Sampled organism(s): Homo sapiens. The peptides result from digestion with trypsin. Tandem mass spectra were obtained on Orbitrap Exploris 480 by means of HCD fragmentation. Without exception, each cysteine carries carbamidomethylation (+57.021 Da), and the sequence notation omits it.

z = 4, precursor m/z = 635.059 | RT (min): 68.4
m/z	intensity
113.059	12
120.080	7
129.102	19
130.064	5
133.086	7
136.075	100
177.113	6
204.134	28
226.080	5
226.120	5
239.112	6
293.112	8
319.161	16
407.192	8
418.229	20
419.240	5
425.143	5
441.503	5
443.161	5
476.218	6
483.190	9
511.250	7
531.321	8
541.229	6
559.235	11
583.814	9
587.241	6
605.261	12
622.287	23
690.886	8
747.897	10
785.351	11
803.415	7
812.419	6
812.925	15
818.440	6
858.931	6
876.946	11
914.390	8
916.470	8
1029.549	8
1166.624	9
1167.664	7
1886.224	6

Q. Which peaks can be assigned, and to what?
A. y1-H2O+ at 129.102 | Y immonium at 136.075 | y2+ at 204.134 | b2-H2O+ at 226.120 | int(TH) at 239.112 | int(YE) at 293.112 | y3+ at 319.161 | b3+ at 407.192 | y4+ at 418.229 | b4-H2O+ at 476.218 | y5+ at 531.321 | y10++ at 583.814 | b5-NH3+ at 605.261 | b5+ at 622.287 | y12++ at 690.886 | y13++ at 747.897 | b6+ at 785.351 | y14-H2O++ at 803.415 | y14++ at 812.419 | y15++ at 876.946 | b7+ at 914.390 | y8+ at 916.470 | y9+ at 1029.549 | y10+ at 1166.624

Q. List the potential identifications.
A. {"KDYSQYEENITHLQEQIVDGK": "99%"}

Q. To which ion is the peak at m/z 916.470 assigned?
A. That's y8+ at m/z 916.470, in other words the last 8 residues (QEQIVDGK), charge 1+.

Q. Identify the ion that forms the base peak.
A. m/z 136.075 is Y immonium: the immonium ion of tyrosine.

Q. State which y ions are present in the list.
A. y2, y3, y4, y5, y8, y9, y10, y12, y13, y14 and y15.